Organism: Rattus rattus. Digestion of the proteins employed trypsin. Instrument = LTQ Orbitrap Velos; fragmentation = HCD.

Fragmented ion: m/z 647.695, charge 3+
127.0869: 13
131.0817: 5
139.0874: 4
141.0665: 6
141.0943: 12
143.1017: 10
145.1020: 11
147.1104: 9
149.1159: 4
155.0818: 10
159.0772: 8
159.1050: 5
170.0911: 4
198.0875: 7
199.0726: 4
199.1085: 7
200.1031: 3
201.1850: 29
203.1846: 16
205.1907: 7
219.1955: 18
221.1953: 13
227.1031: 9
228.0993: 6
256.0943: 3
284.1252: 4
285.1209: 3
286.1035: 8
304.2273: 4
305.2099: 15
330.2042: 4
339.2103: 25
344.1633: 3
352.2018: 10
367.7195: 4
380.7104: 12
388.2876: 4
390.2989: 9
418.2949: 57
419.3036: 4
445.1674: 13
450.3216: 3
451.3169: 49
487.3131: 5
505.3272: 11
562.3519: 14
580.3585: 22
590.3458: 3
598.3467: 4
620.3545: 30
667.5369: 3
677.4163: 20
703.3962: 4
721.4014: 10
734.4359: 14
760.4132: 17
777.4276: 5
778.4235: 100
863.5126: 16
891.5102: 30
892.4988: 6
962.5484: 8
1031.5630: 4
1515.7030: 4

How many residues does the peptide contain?
It contains 14 residues.

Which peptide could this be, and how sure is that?
[iTRAQ8plex]-ISDTGLASGTGPEK[iTRAQ8plex]
Reliability: very strong

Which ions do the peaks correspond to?
ion	m/z
int(GP-CO)	127.09
int(TG-CO)	131.08
int(TG-H2O)	141.07
int(GP)	155.08
int(TG)	159.08
int(PE-CO)	199.11
int(PE)	227.10
int(GPE)	284.13
whole tag	305.21
y3-H2O++	330.20
y3++	339.21
y4++	367.72
a1	390.30
b1	418.29
b1 iso1	419.30
y1	451.32
b2-H2O	487.31
b2	505.33
y2-H2O	562.35
y2	580.36
b3	620.35
y3	677.42
b4-H2O	703.40
b4	721.40
y4	734.44
b5-H2O	760.41
b5	778.42
a6	863.51
b6	891.51
y6	892.50
b7	962.55
b8-H2O	1031.56